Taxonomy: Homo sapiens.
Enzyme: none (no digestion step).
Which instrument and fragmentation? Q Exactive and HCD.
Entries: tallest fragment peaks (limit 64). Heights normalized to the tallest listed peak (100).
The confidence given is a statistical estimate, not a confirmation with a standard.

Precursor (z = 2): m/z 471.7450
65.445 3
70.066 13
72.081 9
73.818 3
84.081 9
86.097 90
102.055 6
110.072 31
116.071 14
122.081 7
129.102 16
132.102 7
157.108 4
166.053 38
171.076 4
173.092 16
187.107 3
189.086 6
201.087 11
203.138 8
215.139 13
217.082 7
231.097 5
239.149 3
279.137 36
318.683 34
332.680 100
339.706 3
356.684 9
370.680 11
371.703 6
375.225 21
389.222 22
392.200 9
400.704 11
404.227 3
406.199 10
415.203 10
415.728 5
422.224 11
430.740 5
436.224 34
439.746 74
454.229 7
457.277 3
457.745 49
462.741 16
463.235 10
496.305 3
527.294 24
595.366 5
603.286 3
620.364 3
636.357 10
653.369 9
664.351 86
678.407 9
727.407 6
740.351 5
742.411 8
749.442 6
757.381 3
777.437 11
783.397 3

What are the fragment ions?
72.081 -> Imm-V, 86.097 -> Imm-L/I, 102.055 -> Imm-E, 110.072 -> Imm-H, 132.102 -> y1, 173.092 -> a2, 201.087 -> b2, 203.138 -> y2, 339.706 -> y6-CH4SO++, 370.680 -> b6++, 371.703 -> y6++, 404.227 -> y7-CH4SO++, 406.199 -> b7++, 436.224 -> y7++, 439.746 -> parent-CH4SO++, 462.741 -> parent-H2O++, 463.235 -> parent-NH3++, 496.305 -> y4, 595.366 -> y5, 603.286 -> b5, 678.407 -> y6-CH4SO, 740.351 -> b6, 742.411 -> y6

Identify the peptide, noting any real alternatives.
{"AEM(+15.99)VRHAL": 0.99}

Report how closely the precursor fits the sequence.
Compared with the calculated m/z (471.7449), the error amounts to +0.2 ppm.